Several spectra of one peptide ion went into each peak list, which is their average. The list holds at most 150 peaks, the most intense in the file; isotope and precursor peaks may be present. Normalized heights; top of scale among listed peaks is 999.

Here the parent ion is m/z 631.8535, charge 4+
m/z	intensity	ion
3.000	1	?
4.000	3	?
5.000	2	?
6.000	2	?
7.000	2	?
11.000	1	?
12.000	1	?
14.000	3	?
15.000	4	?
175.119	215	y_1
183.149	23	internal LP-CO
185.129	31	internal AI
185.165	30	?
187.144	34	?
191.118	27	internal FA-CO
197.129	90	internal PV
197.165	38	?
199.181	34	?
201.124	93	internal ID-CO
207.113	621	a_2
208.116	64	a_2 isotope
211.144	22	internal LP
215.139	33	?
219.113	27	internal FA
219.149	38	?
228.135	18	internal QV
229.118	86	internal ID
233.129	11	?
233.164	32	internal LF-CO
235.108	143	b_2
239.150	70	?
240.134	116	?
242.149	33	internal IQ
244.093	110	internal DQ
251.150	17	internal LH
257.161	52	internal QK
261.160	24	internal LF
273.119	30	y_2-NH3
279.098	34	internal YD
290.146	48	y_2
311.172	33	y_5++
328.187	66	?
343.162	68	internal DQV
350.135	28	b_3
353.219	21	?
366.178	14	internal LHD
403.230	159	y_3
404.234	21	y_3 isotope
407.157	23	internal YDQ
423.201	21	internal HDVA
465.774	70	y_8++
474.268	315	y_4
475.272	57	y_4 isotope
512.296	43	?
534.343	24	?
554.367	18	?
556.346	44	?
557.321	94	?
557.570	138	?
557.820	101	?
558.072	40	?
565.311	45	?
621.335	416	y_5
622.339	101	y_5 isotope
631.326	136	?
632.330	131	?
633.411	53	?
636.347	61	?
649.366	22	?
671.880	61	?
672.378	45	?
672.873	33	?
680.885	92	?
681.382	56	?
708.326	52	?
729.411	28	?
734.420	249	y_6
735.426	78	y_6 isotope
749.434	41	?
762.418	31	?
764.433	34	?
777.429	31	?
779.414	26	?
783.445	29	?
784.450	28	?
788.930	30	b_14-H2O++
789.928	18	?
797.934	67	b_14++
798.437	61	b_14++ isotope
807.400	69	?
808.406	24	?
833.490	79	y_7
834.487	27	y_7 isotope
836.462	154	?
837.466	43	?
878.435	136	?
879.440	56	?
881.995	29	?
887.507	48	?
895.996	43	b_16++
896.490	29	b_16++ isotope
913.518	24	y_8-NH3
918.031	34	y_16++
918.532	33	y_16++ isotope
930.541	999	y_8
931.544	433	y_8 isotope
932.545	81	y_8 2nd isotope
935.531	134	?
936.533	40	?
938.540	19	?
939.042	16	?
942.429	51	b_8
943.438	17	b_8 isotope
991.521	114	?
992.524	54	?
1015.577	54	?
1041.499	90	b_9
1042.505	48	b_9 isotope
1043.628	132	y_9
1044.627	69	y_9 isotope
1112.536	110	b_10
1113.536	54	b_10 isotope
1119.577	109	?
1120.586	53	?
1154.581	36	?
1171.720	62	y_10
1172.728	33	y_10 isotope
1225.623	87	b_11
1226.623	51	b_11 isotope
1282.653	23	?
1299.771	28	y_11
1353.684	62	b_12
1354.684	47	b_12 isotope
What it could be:
#1 AYDQVLHDVAIQKLPVLFAIDR | 0.99
Modifications: none
Elemental formula: C117H186N30O32
Theoretical neutral mass: 2523.3849 Da
Share of listed intensity explained: 66%
Bond coverage: 17 of 21
Protein: 1-deoxy-D-xylulose-5-phosphate synthase (dxs, P77488)
Location: 399-420
Species: Escherichia coli
Residues whose order the peaks leave open: A1-Y2, Q4-L6, H7-D8

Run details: The sample derives from Escherichia coli. The method of fragmentation was HCD.